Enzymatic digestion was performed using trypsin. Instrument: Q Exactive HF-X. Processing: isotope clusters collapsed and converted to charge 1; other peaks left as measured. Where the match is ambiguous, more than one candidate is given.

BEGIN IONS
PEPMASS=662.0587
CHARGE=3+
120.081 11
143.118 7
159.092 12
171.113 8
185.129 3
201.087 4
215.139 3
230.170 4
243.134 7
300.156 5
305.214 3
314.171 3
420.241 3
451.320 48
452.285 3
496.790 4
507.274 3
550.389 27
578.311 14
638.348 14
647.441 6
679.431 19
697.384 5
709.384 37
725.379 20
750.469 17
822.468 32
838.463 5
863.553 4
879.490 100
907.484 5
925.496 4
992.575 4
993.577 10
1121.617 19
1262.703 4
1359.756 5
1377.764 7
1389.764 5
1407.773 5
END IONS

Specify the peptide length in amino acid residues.
13 residues long.

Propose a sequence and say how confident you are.
[+304.2071]-FADALGLELAEVK[+304.2071] 99%

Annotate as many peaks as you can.
immonium F at 120.081; int LG-CO at 143.118; int LG at 171.113; int AL at 185.129; int AE at 201.087; int LE-CO at 215.139; int LE at 243.134; int DAL at 300.156; whole tag at 305.214; int ELA at 314.171; y1 at 451.320; b1 at 452.285; y2 at 550.389; b3 at 638.348; y3 at 679.431; b4 at 709.384; y4 at 750.469; b5 at 822.468; y5 at 863.553; b6 at 879.490; b7 at 992.575; b8 at 1121.617

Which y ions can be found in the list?
y1, y2, y3, y4 and y5.

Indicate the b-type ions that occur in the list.
b1, b3, b4, b5, b6, b7 and b8.

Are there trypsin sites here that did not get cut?
Count: 0.

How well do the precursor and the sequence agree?
+0.3 ppm, based on a calculated m/z of 662.0585.